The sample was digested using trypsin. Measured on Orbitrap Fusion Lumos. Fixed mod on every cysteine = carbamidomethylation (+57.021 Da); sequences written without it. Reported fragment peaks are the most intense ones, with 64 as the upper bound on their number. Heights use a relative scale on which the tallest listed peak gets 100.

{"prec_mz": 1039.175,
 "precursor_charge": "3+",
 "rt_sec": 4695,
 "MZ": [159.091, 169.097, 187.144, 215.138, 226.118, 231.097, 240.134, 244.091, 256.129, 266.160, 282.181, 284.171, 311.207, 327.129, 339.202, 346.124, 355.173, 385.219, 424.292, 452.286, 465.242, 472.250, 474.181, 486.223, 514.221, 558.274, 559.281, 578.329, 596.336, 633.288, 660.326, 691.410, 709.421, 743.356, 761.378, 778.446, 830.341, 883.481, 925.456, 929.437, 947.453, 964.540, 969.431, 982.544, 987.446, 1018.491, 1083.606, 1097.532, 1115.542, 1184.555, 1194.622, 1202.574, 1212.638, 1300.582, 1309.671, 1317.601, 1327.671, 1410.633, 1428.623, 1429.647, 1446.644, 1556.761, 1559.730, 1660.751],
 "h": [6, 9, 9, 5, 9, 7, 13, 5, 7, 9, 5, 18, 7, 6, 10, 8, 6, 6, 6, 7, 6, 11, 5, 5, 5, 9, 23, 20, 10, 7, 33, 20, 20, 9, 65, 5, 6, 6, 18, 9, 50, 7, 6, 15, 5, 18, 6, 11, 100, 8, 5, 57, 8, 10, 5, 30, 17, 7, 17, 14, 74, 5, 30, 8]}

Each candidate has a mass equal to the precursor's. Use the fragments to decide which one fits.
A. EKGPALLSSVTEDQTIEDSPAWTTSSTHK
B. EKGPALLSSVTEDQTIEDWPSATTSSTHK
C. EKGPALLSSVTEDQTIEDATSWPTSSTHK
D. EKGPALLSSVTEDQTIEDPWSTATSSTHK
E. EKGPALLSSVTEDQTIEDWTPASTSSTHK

A
Matching the b and y ions to the spectrum gives 23 for A, 19 for B, 18 for C, 18 for D and 18 for E.

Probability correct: 99%
Explained peaks: {"159.09": "immonium W", "169.10": "internal-PA", "187.14": "internal-TI-28", "215.14": "internal-TI", "226.12": "internal-GPA", "231.10": "internal-TE", "240.13": "b2-18", "244.09": "internal-DQ", "256.13": "internal-SPA", "266.16": "y2-18", "282.18": "internal-PAL", "284.17": "y2", "339.20": "internal-GPAL", "346.12": "internal-TED", "355.17": "internal-PAW", "385.22": "y3", "465.24": "b5-18", "472.25": "y4", "474.18": "internal-TEDQ", "558.27": "y10^2+", "559.28": "y5", "578.33": "b6-18", "596.34": "b6", "660.33": "y6", "691.41": "b7-18", "709.42": "b7", "743.36": "y7-18", "761.38": "y7", "778.45": "b8-18", "883.48": "b9", "929.44": "y8-18", "947.45": "y8", "964.54": "b10-18", "982.54": "b10", "1018.49": "y9", "1083.61": "b11", "1097.53": "y10-18", "1115.54": "y10", "1184.56": "y11-18", "1194.62": "b12-18", "1202.57": "y11", "1212.64": "b12", "1300.58": "y12-17", "1309.67": "b13-18", "1317.60": "y12", "1327.67": "b13", "1428.62": "y13-18", "1446.64": "y13", "1556.76": "b15", "1559.73": "y14", "1660.75": "y15"}